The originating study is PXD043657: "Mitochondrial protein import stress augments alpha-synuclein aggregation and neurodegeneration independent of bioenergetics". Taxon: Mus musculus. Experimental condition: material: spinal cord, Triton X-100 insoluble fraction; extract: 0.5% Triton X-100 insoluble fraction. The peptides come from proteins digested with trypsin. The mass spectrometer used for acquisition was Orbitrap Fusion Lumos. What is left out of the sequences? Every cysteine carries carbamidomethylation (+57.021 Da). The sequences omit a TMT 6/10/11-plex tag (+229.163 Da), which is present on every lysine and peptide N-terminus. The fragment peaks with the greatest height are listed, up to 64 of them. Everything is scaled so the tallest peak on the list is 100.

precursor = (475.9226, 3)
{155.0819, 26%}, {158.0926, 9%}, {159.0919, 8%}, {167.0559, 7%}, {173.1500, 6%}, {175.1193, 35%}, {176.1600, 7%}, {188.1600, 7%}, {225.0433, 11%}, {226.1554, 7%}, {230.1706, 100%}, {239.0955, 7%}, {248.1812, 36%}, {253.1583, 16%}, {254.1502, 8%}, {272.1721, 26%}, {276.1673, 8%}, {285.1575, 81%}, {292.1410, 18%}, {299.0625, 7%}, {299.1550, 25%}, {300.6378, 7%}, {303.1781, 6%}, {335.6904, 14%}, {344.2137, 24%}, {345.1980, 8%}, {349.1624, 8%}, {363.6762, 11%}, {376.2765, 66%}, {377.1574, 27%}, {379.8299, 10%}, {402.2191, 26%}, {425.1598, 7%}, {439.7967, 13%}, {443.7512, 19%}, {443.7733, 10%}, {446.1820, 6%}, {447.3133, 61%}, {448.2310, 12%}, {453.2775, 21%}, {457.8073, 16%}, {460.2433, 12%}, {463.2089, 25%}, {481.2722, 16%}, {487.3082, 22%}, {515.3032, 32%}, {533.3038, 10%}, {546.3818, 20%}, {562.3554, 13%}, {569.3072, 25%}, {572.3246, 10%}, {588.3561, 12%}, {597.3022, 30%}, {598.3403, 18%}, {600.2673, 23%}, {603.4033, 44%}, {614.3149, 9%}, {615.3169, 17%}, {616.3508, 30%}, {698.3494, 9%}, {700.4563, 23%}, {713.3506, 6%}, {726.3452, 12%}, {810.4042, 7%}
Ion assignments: y1 +R 175.1193; y3 +GA 303.1781; y4 +C 463.2089; y5 +H 600.2673; y5++ 300.6378; y6 +L 713.3506; y7 +P 810.4042; b1 +D 345.1980; b2 +G 402.2191; b3 +L 515.3032; b4 +T 616.3508; y1-NH3 158.0926; y4-NH3 446.1820; b4-H2O 598.3403; a3 487.3082; a4 588.3561; tag ion 230.1706
Leading candidate: DGLTPLHCGAR (confidence 0.99)
Chemical formula: C57[13C]4H101N18[15N]O18S
Precursor error: +4.4 ppm
Share of listed intensity explained: 30%
Bond coverage: 9 of 10
From protein: Ankyrin-3 (Ank3, G5E8K5)
Position in protein: 283-293
Order not fixed by the main ion series: G9-A10